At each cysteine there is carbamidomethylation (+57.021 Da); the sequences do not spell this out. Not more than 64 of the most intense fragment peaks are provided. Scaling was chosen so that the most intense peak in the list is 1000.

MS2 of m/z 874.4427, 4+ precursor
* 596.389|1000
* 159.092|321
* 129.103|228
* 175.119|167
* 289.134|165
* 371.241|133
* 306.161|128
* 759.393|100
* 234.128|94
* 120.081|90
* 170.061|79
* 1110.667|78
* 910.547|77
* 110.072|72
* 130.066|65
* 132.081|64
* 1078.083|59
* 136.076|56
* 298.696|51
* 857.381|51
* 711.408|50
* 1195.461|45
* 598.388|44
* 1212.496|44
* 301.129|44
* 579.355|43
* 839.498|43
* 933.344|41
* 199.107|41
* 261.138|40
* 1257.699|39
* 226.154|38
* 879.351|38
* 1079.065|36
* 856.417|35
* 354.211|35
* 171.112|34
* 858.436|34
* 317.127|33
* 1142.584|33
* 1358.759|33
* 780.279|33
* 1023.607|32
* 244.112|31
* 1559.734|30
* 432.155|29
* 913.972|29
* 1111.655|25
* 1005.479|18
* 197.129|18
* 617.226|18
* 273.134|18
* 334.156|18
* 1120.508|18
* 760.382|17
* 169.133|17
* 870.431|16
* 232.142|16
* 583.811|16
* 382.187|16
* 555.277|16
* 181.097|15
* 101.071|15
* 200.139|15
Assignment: WFDSNYHYVKPTLQDNQTFSLAKDPKPVR
How sure: 90%
Runners-up: none
Mods: none; Monoisotopic mass: 3493.7419 Da; Precursor mass error: -0.1 ppm; Intensity explained: 66%; Bonds covered: 11 of 28; Protein: 5-methyltetrahydropteroyltriglutamate--homocysteine S-methyltransferase (met-8, Q1K5P6); Residues: 116-144; Residues whose order the peaks leave open: W1-F2, D3-V9, P11-Q17, T18-F19, S20-L21, P25-K26, P27-V28
Marked peaks: y1 = 175.119, y3 = 371.241, y5 = 596.389, y5²⁺ = 298.696, y6 = 711.408, y7 = 839.498, y8 = 910.547, y10 = 1110.667, y12 = 1358.759, y19²⁺ = 1078.083, b2 = 334.156, b9 = 1212.496, y3-NH3 = 354.211, y5-NH3 = 579.355, y16-NH3²⁺ = 913.972, b7-NH3 = 933.344, b9-NH3 = 1195.461, a2 = 306.161, int PV-CO = 169.133, int PT-CO = 171.112, int PT-H2O = 181.097, int PV = 197.129, int PT = 199.107, int AK = 200.139, int KP = 226.154, int YH-CO = 273.134, int YH = 301.129, int PTLQD = 555.277, immonium Q = 101.071, immonium H = 110.072, immonium F = 120.081, immonium Y = 136.076, immonium W = 159.092

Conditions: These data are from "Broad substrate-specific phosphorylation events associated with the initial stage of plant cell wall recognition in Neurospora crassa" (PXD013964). Sample species: Neurospora crassa. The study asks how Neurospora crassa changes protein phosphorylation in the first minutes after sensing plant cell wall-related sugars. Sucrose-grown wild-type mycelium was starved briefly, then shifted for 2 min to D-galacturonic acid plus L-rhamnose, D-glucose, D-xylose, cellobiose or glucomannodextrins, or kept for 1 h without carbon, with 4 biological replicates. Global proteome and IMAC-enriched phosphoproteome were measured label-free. The sample: strain: FGSC 2489; genotype: wild type; medium: Vogel's salts, pre-grown on 2% sucrose; treatment: D-xylose; dose: 2 mM; time: 2 minute. For digestion, trypsin was used. Acquired on Q Exactive.